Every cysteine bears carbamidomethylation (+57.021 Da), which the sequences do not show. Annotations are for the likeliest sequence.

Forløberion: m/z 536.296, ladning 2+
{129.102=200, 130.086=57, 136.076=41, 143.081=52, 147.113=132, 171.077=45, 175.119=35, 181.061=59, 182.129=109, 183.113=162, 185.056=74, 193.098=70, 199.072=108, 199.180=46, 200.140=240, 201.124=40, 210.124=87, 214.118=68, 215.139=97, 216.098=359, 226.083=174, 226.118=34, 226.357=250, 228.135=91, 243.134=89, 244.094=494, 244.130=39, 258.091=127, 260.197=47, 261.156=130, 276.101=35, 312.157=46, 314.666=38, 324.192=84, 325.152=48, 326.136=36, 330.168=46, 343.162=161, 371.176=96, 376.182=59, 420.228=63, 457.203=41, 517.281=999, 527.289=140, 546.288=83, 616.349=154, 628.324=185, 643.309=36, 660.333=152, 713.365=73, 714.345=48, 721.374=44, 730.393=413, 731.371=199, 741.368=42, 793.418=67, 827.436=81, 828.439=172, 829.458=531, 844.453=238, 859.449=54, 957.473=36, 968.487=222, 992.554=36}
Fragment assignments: 147.113 (y1 +K), 261.156 (y2 +N), 376.182 (y3 +D), 546.288 (y5 +GL), 660.333 (y6 +N), 731.371 (y7 +A), 844.453 (y8 +L), 228.135 (b2 +QV), 129.102 (y1-H2O), 130.086 (y1-NH3), 244.130 (y2-NH3), 643.309 (y6-NH3), 713.365 (y7-H2O), 714.345 (y7-NH3), 210.124 (b2-H2O), 324.192 (b3-NH3), 793.418 (b8-H2O), 200.140 (a2), 527.289 (p-H2O²⁺), 343.162 (internal LDN)
Candidates: {"QVLANGLDNK": "confident, 99%"}
Mods: none
Chemical formula: C45H78N14O16
Monoisotopic mass: 1070.5720 Da
Share of listed intensity explained: 28%
Bonds covered: 7 of 9
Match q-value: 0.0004
Protein match: Small ribosomal subunit protein uS13 (RPS18, P62269)
Neutral mass: 1070.577 Da
Order not fixed by the main ion series: Q1-V2, G6-L7

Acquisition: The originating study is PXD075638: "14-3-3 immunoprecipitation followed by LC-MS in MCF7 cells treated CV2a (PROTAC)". The sample was sourced from Homo sapiens. Experimental condition: strain: MCF7; material: cells; extract: pan-14-3-3 immunoprecipitation. Digestion enzyme: trypsin. How were the spectra acquired? On Orbitrap Exploris 480, using HCD.